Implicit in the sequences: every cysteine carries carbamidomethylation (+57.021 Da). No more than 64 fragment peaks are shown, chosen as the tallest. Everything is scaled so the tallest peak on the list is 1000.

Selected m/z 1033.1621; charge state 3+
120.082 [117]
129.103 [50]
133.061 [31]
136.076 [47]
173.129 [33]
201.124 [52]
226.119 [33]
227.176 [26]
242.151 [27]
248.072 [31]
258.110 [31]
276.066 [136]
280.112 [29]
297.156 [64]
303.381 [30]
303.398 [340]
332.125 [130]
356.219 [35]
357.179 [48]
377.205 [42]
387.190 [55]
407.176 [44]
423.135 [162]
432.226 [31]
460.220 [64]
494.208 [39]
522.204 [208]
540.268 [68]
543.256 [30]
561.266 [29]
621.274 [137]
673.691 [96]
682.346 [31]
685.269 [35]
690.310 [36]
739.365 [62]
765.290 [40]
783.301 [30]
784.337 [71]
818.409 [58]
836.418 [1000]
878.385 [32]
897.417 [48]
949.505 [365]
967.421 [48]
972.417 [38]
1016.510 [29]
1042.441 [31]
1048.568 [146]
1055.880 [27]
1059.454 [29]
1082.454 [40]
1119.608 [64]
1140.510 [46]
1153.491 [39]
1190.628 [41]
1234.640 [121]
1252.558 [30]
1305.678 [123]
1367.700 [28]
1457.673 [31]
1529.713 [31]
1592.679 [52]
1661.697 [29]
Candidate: DCFVVYIGSHGDNGASIADAVLPGAAYTEK (confident, 99%)
Modifications: only the fixed ones; Elemental formula: C136H205N35O46S; Mass error: +4.7 ppm; Intensity explained: 71%; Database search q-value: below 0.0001; Precursor neutral mass: 3096.464 Da; Order not fixed by the main ion series: D1-C2, G8-A15, S16-I17, T28-K30
Interpreted peaks: 120.082 is F immonium | 129.103 is y1-H2O | 136.076 is Y immonium | 173.129 is internal-SI-CO | 201.124 is internal-SI | 226.119 is internal-PGA | 248.072 is a2 | 258.110 is internal-ADA | 276.066 is b2 | 297.156 is internal-PGAA | 357.179 is internal-ADAV | 377.205 is y3 | 387.190 is internal-SIAD | 407.176 is internal-CFV | 423.135 is b3 | 460.220 is internal-PGAAY | 494.208 is a4 | 522.204 is b4 | 540.268 is y4 | 561.266 is internal-PGAAYT | 621.274 is b5 | 682.346 is y6 | 739.365 is y7 | 784.337 is b6 | 818.409 is y8-H2O | 836.418 is y8 | 897.417 is b7 | 949.505 is y9 | 1048.568 is y10 | 1119.608 is y11 | 1234.640 is y12 | 1305.678 is y13 | 1592.679 is b15 | 1661.697 is b16-H2O

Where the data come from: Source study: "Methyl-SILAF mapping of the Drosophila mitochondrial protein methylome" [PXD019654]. Origin (species): Drosophila melanogaster. Digested with trypsin. The experiment used HCD for fragmentation.